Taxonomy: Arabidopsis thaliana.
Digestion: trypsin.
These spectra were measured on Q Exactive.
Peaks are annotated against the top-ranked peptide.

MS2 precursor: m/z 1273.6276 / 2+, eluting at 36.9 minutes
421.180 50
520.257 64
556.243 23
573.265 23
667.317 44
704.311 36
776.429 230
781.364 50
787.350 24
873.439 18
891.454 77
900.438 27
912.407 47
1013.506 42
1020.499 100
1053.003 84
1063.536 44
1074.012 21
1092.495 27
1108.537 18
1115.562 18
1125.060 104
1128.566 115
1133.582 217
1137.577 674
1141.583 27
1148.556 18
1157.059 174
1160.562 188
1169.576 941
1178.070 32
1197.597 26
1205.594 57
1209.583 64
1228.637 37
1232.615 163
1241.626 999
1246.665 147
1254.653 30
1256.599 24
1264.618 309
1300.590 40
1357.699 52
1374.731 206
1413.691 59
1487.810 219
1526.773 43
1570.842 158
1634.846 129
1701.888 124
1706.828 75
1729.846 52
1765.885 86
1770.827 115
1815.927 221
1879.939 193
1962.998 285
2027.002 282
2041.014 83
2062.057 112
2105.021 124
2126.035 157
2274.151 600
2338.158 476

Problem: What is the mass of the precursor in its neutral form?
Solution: Neutral mass = 2 × (m/z − 1.00728) = 2545.241 Da.

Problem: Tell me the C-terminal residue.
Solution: Residue: lysine (K).

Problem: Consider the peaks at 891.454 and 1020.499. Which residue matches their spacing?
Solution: Gap: 129.045 | Match: glutamate (E) | Residue mass: 129.043

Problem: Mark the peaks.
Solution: y7 at 776.429, y8 at 891.454, y9 at 1020.499, y10 at 1133.582, y11 at 1246.665, y12 at 1374.731, y13 at 1487.810, y14 at 1634.846, y15 at 1765.885, y16 at 1879.939, y17 at 2027.002, y18++ at 1063.536, y20 at 2338.158, y20++ at 1169.576, b4 at 421.180, b5 at 520.257, b6 at 667.317, b7 at 781.364, b8 at 912.407, b11 at 1300.590, b15 at 1770.827, b20++ at 1157.059, y8-H2O at 873.439, y10-H2O at 1115.562, y12-NH3 at 1357.699, y14-CH4SO at 1570.842, y15-CH4SO at 1701.888, y16-CH4SO at 1815.927, y17-CH4SO at 1962.998, y18-CH4SO at 2062.057, y20-CH4SO at 2274.151, y20-CH4SO++ at 1137.577, y20-H2O++ at 1160.562, b15-CH4SO at 1706.828, b20-NH3++ at 1148.556, precursor-CH4SO++ at 1241.626, precursor-H2O++ at 1264.618, PDVFN internal at 573.265, PDVFNM internal at 704.311

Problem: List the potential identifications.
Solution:
1. AHPDVFNMM(+15.99)LQILEDGRLTDSK (prob. 99%)

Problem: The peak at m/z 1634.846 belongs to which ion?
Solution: Ion: y14. m/z: 1634.846. Corresponds to the last 14 residues (MLQILEDGRLTDSK), charge 1+.